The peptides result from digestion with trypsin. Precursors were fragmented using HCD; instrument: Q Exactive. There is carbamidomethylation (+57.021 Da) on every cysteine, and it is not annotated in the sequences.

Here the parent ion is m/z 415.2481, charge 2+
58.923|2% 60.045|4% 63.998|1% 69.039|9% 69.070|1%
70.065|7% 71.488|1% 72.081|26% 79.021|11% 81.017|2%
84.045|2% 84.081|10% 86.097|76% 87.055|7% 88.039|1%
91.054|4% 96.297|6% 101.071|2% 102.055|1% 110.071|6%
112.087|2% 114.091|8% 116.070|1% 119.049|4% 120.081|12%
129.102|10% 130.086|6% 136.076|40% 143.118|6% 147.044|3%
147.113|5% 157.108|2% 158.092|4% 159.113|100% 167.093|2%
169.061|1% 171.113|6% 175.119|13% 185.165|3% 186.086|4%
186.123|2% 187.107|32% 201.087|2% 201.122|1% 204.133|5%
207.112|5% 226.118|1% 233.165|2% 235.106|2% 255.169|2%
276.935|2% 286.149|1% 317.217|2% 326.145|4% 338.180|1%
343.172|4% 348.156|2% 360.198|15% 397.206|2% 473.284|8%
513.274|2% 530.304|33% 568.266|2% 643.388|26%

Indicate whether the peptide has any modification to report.
The answer is no.

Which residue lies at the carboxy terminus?
R, that is, arginine.

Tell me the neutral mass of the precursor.
The m/z less the proton mass (1.00728), all multiplied by 2, is 828.482 Da.

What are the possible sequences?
{"SVLGIGQR": 0.99}

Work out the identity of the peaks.
175.119 is y1+; 360.198 is y3+; 473.284 is y4+; 530.304 is y5+; 643.388 is y6+; 187.107 is b2+; 157.108 is y1-H2O+; 158.092 is y1-NH3+; 286.149 is y2-NH3+; 343.172 is y3-NH3+; 513.274 is y5-NH3+; 60.045 is a1+; 159.113 is a2+; 143.118 is int(LG-CO); 171.113 is int(LG); 186.086 is int(GQ); 72.081 is Imm-V; 84.045 is Imm-Q-NH3; 86.097 is Imm-L/I; 101.071 is Imm-Q; 112.087 is Imm-R-NH3